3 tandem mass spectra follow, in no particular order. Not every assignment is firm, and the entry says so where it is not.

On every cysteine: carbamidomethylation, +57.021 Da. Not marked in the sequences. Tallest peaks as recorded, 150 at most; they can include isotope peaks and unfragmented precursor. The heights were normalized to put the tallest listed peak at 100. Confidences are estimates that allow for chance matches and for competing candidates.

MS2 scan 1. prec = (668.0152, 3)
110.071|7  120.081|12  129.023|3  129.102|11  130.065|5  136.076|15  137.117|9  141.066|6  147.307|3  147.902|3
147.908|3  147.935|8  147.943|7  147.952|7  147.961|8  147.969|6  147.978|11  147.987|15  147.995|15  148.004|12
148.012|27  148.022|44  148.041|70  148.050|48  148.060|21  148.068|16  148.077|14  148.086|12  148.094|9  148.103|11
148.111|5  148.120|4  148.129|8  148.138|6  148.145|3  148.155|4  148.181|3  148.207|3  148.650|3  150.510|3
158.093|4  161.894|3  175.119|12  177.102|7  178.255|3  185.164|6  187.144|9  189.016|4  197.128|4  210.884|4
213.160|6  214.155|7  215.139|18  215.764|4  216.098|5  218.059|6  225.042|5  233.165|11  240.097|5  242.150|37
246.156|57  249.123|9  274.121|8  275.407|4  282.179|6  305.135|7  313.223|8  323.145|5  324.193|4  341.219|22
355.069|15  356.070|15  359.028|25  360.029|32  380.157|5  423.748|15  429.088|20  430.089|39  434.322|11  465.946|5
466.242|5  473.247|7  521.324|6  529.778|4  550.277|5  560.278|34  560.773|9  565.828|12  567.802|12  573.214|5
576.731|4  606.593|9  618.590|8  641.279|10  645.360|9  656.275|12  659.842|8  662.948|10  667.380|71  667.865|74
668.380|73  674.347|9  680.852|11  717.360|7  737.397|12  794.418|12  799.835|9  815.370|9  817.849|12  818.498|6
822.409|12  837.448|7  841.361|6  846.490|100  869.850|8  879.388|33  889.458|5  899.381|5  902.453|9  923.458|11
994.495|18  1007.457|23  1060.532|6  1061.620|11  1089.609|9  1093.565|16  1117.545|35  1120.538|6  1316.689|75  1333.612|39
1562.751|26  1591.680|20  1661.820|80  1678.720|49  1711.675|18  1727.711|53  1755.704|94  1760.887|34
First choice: GALVVEDNDSGVPVEETK(+8)K(+8) (90%)
Calculated mass: 2001.0237 Da
Backbone bonds with an ion: 8 of 18
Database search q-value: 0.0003
Fragment assignments:
mz,ion
137.12,y1-H2O
214.16,a3
242.15,b3
313.22,a4
341.22,b4
423.75,y7++
521.32,y4
659.84,y12++
717.36,y13++
822.41,y15-H2O++
846.49,y7
1089.61,y10
1562.75,y14
1661.82,y15
1760.89,y16

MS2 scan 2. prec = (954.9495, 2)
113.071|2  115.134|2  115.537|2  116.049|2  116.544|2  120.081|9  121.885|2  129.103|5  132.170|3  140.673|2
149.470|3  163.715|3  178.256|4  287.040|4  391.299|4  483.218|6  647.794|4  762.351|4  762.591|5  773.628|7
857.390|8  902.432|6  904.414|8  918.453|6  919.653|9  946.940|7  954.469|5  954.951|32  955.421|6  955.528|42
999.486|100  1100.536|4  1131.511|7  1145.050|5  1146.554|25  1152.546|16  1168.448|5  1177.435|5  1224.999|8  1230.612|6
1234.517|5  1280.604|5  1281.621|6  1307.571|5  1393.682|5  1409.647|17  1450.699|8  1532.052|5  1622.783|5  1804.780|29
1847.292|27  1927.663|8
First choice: NATNVEQSFMTM(ox)AAEIK(+8) (50%) / NATNVEQSFM(ox)TMAAEIK(+8) (40%)
Same sequence; the site is what is uncertain.
Fragment assignments (first sequence):
mz,ion
120.08,imm F
483.22,b5-NH3
918.45,y8
954.95,precursor++
1152.55,y10
1280.60,y11
1409.65,y12

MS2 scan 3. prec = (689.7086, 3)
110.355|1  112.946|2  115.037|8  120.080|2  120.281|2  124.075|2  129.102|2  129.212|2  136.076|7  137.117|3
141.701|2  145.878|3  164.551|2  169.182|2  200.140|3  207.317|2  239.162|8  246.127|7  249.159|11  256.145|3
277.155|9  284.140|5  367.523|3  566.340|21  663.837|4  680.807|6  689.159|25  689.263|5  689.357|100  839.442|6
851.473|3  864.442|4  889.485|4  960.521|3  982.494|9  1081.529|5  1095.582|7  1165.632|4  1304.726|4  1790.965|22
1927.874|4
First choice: LYLNSNK(+8)LDFDGLPSGIGK(+8) (60%)
Fragment assignments:
mz,ion
120.08,imm F
136.08,imm Y
137.12,y1-H2O
249.16,a2
277.16,b2
566.34,y6
839.44,y16++
851.47,y9
1790.97,y17

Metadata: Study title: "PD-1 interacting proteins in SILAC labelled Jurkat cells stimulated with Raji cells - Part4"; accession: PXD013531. Organism(s): Homo sapiens. Proteins were subjected to digestion with trypsin. These spectra were measured on Orbitrap Fusion Lumos. Where isotope peaks gave a fragment's charge, it was converted to its singly charged m/z.